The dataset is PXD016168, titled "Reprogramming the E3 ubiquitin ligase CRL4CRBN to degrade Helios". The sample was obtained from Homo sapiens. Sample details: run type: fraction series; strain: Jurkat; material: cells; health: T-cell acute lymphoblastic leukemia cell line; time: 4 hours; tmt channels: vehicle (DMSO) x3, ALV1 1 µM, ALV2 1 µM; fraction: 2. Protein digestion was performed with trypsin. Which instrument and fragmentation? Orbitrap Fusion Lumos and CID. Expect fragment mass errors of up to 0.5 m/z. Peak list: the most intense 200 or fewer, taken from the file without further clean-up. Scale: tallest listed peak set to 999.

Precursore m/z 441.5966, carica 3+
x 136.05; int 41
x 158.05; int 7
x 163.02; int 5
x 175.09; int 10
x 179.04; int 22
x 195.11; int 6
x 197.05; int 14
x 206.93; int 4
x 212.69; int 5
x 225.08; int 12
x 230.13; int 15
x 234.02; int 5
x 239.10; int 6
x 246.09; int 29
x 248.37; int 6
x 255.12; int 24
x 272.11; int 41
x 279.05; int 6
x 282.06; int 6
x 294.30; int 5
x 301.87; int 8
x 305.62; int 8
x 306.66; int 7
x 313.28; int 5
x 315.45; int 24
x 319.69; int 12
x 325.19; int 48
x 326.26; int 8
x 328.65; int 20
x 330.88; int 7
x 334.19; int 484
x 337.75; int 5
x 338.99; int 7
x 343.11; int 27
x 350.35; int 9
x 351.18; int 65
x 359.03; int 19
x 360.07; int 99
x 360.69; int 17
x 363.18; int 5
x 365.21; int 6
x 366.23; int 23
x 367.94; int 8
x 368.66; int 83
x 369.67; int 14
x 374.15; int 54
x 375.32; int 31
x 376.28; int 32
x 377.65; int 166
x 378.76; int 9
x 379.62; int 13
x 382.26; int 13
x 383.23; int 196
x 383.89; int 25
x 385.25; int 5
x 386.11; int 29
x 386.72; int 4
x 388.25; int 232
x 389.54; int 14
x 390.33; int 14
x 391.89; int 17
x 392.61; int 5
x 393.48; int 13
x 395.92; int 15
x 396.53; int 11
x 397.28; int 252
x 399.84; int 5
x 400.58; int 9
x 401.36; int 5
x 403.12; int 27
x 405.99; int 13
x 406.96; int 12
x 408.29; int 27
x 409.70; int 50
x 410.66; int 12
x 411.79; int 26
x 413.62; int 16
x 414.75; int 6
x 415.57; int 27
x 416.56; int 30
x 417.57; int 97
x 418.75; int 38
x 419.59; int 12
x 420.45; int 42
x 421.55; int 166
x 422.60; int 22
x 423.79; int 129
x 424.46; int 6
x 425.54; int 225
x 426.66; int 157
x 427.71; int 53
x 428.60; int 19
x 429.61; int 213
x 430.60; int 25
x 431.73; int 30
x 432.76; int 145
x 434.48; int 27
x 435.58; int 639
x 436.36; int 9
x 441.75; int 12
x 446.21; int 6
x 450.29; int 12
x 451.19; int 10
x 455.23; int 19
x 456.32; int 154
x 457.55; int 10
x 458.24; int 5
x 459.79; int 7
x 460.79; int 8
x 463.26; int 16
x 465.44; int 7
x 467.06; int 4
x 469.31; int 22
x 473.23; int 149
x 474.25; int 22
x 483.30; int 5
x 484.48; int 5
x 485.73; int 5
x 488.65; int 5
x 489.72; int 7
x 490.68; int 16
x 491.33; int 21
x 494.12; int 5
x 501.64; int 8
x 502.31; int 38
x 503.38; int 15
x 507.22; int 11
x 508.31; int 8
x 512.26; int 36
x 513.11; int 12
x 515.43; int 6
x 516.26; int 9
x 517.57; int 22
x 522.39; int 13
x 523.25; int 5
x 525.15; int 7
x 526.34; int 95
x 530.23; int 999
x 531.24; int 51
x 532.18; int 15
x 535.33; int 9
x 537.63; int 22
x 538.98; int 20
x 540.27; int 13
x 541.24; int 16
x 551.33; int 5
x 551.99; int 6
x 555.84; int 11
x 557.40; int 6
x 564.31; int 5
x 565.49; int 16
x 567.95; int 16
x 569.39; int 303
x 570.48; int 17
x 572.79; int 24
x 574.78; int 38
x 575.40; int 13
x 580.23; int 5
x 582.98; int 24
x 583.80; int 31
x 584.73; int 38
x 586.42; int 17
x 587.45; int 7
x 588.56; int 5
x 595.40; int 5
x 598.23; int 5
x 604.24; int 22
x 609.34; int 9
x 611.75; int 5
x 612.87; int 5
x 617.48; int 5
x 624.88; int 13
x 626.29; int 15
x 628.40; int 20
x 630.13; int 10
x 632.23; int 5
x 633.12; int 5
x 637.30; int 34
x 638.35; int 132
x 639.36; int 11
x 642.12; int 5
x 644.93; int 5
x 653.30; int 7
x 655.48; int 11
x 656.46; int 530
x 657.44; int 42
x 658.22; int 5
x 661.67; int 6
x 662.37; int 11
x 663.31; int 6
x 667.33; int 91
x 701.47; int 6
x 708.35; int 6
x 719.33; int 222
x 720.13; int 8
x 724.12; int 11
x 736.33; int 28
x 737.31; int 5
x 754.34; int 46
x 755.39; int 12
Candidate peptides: {"(+229.16)-LLLSHGSNPR": 0.99}
Modified residues: a TMT 6/10/11-plex tag on the N-terminus | Monoisotopic mass: 1321.7669 Da | Share of listed intensity explained: 54% | Bonds covered: 8 of 9 | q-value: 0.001 | Protein: Ankyrin repeat domain-containing protein 39 (ANKRD39, Q53RE8) | Residues the ladder does not order: L1-L2
Peak assignments:
272.11: y2
386.11: y3
473.23: y4
530.23: y5
667.33: y6
334.19: y6^2
754.34: y7
377.65: y7^2
456.32: b2
569.39: b3
656.46: b4
397.28: b5^2
469.31: b7^2
526.34: b8^2
574.78: b9^2
255.12: y2-17
368.66: y7-18^2
638.35: b4-18
388.25: b5-18^2
435.58: precursor-18^3
474.25: y4 13C
531.24: y5 13C
570.48: b3 13C
639.36: b4-18 13C
657.44: b4 13C
755.39: y7 13C